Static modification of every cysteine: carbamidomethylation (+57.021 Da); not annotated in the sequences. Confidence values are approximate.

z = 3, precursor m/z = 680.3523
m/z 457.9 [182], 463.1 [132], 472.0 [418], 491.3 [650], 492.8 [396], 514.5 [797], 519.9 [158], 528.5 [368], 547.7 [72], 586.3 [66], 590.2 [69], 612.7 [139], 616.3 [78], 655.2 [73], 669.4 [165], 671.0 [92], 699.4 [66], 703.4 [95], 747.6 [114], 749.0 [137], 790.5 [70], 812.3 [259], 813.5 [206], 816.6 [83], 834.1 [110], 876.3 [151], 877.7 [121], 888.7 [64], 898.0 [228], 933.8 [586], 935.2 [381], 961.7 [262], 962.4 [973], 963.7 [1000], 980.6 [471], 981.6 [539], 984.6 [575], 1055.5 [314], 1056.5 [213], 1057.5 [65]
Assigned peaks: 472.0 = b8^2, 492.8 = y8^2, 528.5 = b9^2, 590.2 = y4, 612.7 = b11^2, 703.4 = y5, 749.0 = y12^2, 816.6 = y6, 877.7 = y14^2, 935.2 = y15^2, 963.7 = y16^2, 984.6 = y8, 1055.5 = b9, 1056.5 = b9 isotope
Match: IGDQEFDHLPALLEFYK(+4.03), near certain, 99%
PTMs: a SILAC label on K17
Formula: C96H135[2H]4N21O28
Monoisotopic mass: 2038.0349 Da
Matched intensity: 39%
Cleavages seen: 9 of 16
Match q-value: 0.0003
Protein's organism: Homo sapiens
Measured neutral mass: 2038.035 Da

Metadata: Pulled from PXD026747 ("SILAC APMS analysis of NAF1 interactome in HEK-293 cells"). The sample under study is from Homo sapiens. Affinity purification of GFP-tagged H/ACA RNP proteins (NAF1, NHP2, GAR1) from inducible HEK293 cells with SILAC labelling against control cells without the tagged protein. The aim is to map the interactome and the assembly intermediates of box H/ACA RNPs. Experimental condition: strain: Flp-In T-REx 293; material: cells; time: 3 h induction. The protein sample was treated with trypsin for digestion. The data come from LTQ Orbitrap Elite. Fragment m/z values are accurate only to about 0.5.